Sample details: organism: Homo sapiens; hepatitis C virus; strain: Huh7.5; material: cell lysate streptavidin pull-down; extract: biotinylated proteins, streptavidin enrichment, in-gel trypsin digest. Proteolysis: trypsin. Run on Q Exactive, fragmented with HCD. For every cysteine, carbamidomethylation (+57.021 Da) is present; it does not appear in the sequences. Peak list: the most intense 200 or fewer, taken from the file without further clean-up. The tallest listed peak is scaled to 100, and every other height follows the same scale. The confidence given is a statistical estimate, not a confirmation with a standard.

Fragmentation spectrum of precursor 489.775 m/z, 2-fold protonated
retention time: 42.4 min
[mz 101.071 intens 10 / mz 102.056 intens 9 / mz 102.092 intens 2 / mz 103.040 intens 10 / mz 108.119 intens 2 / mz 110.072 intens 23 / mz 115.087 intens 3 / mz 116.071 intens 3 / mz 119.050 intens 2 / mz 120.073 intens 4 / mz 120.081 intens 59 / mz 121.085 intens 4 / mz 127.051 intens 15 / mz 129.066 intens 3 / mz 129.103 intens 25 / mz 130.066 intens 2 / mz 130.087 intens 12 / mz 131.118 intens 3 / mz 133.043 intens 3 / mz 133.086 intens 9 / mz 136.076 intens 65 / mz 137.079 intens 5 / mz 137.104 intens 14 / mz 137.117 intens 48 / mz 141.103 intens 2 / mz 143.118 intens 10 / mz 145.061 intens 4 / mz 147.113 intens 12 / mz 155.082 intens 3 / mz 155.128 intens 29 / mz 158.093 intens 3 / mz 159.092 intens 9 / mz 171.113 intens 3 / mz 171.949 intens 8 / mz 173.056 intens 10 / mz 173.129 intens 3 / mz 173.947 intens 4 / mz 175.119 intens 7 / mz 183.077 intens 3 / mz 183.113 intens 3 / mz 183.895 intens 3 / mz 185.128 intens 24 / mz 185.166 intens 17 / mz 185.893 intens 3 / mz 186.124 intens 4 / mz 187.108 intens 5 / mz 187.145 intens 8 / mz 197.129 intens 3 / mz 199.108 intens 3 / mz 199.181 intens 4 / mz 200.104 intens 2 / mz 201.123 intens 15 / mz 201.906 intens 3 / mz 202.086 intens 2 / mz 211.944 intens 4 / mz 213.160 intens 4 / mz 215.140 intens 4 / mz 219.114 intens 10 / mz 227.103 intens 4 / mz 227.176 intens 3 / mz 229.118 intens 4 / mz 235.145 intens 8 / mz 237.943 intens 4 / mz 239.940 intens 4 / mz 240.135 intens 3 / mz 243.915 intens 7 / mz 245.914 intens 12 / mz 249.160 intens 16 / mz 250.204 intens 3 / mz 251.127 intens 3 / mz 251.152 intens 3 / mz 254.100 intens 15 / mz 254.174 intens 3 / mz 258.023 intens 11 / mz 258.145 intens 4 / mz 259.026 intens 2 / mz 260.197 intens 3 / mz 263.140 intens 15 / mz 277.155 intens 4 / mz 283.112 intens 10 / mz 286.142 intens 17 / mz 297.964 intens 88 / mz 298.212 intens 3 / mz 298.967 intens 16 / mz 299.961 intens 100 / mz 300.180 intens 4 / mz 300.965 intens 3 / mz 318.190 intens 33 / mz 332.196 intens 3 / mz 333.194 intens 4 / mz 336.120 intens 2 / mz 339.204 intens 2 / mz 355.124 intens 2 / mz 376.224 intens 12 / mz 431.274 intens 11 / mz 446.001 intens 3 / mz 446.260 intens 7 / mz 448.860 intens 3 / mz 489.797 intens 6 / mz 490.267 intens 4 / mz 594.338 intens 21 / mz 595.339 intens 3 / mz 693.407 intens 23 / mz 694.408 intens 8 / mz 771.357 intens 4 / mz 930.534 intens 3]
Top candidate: GDIVYIYK[Label:13C(6)15N(2)] (99%)
PTMs: a heavy SILAC label on K8 | Elemental formula: C41[13C]6H71N7[15N]2O13 | Calculated monoisotopic mass: 977.5313 Da | Backbone bonds with an ion: 6 of 7 | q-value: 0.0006 | Protein match: Sorbin and SH3 domain-containing protein 1 (SORBS1, Q9BX66) | Position in protein: 817-824 | Neutral mass: 977.535 Da | Order not shown by the fragments: G1-D2
What each peak is:
136.076,immonium Y
137.079,immonium Y M+1
137.117,y1-18
145.061,a2
155.128,y1
173.056,b2
258.145,a3
286.142,b3
300.180,y2-18
318.190,y2
376.224,internal IVY
431.274,y3
594.338,y4
595.339,y4 M+1
693.407,y5
694.408,y5 M+1